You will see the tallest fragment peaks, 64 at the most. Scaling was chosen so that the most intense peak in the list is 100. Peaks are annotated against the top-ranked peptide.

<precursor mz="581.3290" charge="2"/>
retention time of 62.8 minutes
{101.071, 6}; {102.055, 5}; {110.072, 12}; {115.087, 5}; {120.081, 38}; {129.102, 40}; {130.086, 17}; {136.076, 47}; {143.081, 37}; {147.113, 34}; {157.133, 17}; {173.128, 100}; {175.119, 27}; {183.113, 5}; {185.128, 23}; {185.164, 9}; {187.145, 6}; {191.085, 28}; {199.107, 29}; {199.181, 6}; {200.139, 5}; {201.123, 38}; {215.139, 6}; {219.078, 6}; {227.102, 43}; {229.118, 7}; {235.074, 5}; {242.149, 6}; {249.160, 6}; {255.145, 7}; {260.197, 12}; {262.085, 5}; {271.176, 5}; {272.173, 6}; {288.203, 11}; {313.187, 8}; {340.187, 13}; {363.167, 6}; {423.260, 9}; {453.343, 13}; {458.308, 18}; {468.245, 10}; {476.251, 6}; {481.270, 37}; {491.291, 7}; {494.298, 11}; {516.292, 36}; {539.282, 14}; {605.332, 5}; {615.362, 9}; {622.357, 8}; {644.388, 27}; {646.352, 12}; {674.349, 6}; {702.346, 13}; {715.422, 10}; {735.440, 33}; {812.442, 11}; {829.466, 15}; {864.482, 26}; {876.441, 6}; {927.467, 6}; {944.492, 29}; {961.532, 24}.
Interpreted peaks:
y1: 147.113
y2: 260.197
y3: 423.260
y4: 494.298
y5: 622.357
y6: 735.440
y7: 864.482
y8: 961.532
y8^2: 481.270
b2: 201.123
y1-18: 129.102
y1-17: 130.086
y5-17: 605.332
b2-18: 183.113
a2: 173.128
internal LQA: 313.187
internal LPE: 340.187
internal QAY: 363.167
internal PELQ: 468.245
internal LQAY: 476.251
internal PELQA: 539.282
internal PELQAY: 702.346
immonium Q: 101.071
immonium E: 102.055
immonium Y: 136.076
Best candidate: SLPELQAYLK
Conf.: 99%
Close rivals: none in contention
Modified residues: none
Precursor error: -0.6 ppm
Backbone bonds with an ion: 8 of 9
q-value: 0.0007
Species: Drosophila melanogaster
Residues the ladder does not order: S1-L2

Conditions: Sample species: Drosophila melanogaster. Cleaved with trypsin. Instrument = Q Exactive; fragmentation = HCD.